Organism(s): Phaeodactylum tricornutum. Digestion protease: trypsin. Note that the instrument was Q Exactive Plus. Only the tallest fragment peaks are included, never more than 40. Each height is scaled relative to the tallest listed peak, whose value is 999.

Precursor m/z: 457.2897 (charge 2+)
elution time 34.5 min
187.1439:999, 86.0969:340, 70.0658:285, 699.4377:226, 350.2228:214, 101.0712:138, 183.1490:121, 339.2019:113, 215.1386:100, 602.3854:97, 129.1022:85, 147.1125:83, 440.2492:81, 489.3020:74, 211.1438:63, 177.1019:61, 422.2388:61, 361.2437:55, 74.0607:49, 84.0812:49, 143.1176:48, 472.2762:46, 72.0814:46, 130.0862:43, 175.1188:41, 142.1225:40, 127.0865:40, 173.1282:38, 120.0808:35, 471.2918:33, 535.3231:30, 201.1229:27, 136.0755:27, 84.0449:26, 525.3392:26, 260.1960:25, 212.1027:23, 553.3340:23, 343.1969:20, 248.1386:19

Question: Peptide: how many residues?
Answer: It has 8 residues.

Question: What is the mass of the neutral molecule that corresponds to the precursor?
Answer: Take the m/z, subtract 1.00728, multiply what remains by 2, and you get 912.565 Da.

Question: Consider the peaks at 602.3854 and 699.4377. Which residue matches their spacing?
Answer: The step is 97.0523; proline (P) has residue mass 97.0528 and matches it.

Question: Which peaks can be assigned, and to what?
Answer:
y1 +K: 147.11
y2 +L: 260.20
y3 +T: 361.24
y4 +Q: 489.30
y5 +L: 602.39
y6 +P: 699.44
y6 2+: 350.22
b2 +TI: 215.14
b5 +PLQ: 553.33
y1-H2O: 129.10
y1-NH3: 130.09
y4-H2O: 471.29
y4-NH3: 472.28
b5-H2O: 535.32
a1: 74.06
a2: 187.14
a5: 525.34
internal-IP-CO: 183.15
internal-IP: 211.14
internal-PLQ: 339.20
internal-LQT: 343.20
internal-PLQT: 440.25
imm(P): 70.07
imm(Q-NH3): 84.04
imm(K-NH3): 84.08
imm(L/I): 86.10
imm(Q): 101.07

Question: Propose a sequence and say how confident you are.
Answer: TIPLQTLK - 99%

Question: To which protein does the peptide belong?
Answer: Ubiquitin extension protein 3 (UBI3, B7FY02), residues 97 to 104.

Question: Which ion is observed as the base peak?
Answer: You are looking at a2 at m/z 187.1439, which corresponds to the first 2 residues (TI), charge 1+, minus CO.

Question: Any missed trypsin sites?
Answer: No missed cleavages.